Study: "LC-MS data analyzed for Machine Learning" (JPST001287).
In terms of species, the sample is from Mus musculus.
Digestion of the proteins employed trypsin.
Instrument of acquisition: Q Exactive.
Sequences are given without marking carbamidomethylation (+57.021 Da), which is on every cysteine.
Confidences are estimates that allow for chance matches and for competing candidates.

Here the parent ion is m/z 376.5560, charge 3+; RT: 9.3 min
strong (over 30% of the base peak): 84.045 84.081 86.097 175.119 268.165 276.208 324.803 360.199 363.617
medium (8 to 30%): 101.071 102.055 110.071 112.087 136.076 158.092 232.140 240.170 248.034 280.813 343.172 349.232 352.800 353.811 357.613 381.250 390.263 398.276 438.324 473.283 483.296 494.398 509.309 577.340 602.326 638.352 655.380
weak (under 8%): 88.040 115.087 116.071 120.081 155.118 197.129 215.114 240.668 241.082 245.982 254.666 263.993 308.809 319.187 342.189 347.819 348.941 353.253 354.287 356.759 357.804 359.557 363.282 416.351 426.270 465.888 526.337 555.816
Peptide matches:
* QK[+28.0313]LQELQGR (0.90)
PTMs: dimethylation on K2; Elemental formula: C48H86N16O15; Calculated mass: 1126.6459 Da; Bonds covered: 6 of 8; Source protein: Apolipoprotein A-I (Apoa1, Q00623); Position in protein: 155-163; Observed mass: 1126.646 Da
Assignments: [(84.045, "Imm-E-H2O"), (86.097, "Imm-L/I"), (101.071, "a1"), (102.055, "Imm-E"), (112.087, "Imm-R-NH3"), (158.092, "y1-NH3"), (175.119, "y1"), (215.114, "y2-NH3"), (232.140, "y2"), (254.666, "b4-H2O^2"), (268.165, "b2-NH3"), (319.187, "b5-H2O^2"), (342.189, "y3-H2O"), (343.172, "y3-NH3"), (360.199, "y3"), (381.250, "b3-NH3"), (398.276, "b3"), (473.283, "y4"), (509.309, "b4-NH3"), (526.337, "b4"), (602.326, "y5"), (638.352, "b5-NH3"), (655.380, "b5")]